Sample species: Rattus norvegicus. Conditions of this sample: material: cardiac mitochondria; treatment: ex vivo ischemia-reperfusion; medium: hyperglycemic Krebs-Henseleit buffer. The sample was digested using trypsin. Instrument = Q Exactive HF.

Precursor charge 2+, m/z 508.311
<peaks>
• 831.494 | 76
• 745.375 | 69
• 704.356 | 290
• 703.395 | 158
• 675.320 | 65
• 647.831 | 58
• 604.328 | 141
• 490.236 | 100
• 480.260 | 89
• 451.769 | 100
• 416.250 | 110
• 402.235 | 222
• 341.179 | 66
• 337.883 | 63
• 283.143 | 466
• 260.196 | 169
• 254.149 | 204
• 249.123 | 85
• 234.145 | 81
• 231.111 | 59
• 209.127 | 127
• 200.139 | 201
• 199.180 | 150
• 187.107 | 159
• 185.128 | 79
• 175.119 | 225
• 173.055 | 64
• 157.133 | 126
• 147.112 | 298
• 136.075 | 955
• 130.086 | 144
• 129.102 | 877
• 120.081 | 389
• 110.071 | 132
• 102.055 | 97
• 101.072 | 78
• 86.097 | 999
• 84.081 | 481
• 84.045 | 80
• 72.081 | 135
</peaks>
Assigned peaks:
m/z 147.11: y1+
m/z 260.20: y2+
m/z 604.33: y6+
m/z 703.40: y7+
m/z 831.49: y8+
m/z 416.25: y8++
m/z 451.77: y9++
m/z 185.13: b2+
m/z 129.10: y1-H2O+
m/z 130.09: y1-NH3+
m/z 157.13: a2+
m/z 72.08: imm. V
m/z 84.08: imm. K-NH3
m/z 86.10: imm. L/I
Best match: IAKVDAASLK
Match probability: 99%
PTMs: none
Elemental formula: C45H82N12O14
Calculated monoisotopic mass: 1014.6073 Da
Share of listed intensity explained: 46%
Cleavages seen: 6 of 9
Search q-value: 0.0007
Protein match: Decorin (Dcn, Q01129)
Organism: Rattus norvegicus
Residues the ladder does not order: D5-S8